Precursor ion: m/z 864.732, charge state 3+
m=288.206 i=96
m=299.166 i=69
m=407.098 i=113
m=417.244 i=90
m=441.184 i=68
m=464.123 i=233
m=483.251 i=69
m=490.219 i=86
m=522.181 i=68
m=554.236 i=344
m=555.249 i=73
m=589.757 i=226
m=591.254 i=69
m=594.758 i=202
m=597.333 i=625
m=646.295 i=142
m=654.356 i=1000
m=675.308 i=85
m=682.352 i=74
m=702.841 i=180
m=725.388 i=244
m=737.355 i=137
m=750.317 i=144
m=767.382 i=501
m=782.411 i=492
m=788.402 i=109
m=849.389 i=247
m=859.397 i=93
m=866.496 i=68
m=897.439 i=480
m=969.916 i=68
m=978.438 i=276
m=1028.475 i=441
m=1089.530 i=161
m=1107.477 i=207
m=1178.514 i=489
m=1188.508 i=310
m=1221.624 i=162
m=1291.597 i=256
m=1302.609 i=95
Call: C[+39.9949]VGHALEVEEALLC[+57.0215]MDGAGPPDLR [moderate]
Neutral mass: 2591.174 Da
Labelled peaks: 288.206 (y2) | 299.166 (y5^2+) | 464.123 (internal C[+57.0215]MDG) | 483.251 (y4-17) | 554.236 (b10^2+) | 589.757 (b11^2+) | 594.758 (y11^2+) | 597.333 (y5) | 646.295 (b12^2+) | 654.356 (y6) | 702.841 (b13^2+) | 725.388 (y7) | 750.317 (b7) | 782.411 (y8) | 849.389 (b8) | 897.439 (y9) | 969.916 (b18^2+) | 978.438 (b9) | 1028.475 (y10) | 1107.477 (b10) | 1178.514 (b11) | 1188.508 (y11) | 1291.597 (b12)

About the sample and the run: The sample is from Homo sapiens. Sample conditions: material: esophagogastric junction tissue. Enzyme used for proteolysis: trypsin. The experiment used autoflex as its mass spectrometer.